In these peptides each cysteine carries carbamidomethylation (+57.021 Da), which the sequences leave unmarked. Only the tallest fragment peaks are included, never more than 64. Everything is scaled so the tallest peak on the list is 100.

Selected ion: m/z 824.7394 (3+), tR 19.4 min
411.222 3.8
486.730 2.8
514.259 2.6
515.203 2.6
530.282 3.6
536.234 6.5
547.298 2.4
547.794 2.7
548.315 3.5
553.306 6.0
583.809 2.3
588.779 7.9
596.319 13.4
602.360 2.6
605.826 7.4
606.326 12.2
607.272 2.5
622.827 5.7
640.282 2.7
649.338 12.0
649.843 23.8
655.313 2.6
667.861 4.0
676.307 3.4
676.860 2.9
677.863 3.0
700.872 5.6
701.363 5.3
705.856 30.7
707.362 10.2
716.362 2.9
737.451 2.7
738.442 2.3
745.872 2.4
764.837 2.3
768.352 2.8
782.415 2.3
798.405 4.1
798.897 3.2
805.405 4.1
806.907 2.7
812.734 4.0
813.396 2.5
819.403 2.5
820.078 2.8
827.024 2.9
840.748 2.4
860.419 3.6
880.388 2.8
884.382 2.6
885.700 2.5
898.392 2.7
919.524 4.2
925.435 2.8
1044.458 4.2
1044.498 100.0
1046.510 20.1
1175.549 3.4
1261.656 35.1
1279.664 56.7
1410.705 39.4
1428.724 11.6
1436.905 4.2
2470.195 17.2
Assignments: 536.234 is y4, 607.272 is y5 +A, 860.419 is y8 +GPV, 1044.498 is y10 +PS, 1175.549 is y11 +M, 768.352 is y14(2+) +WSS, 737.451 is b7, 605.826 is b11(2+), 649.338 is b12(2+) +S, 1428.724 is b13 +M, 806.907 is b15(2+) +PS, 919.524 is b9-H2O, 553.306 is b10-H2O(2+), 1279.664 is b12-H2O, 1410.705 is b13-H2O, 705.856 is b13-H2O(2+), 798.405 is b15-NH3(2+), 411.222 is internal-PIAE
Rank 1: EVIGKPIAEWSSMPSGPVAEEMK - 0.90
PTMs: none; Chemical formula: C109H174N26O35S2; Mass error: -4.6 ppm; Matched intensity: 54%; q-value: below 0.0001; Protein's organism: Akkermansia muciniphila; Residues the ladder does not order: E1-I7, A8-E9, W10-S11, P14-S15, G16-V18, E20-K23

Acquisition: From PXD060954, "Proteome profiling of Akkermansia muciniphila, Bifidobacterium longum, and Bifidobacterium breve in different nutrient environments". The biological source of the sample is Akkermansia muciniphila ATCC BAA-835. Sample conditions: strain: ATCC BAA-835; treatment: monoculture; medium: BHI base medium; material: cell pellet; time: 24 h. Digestion: trypsin. Note that the instrument was timsTOF Pro.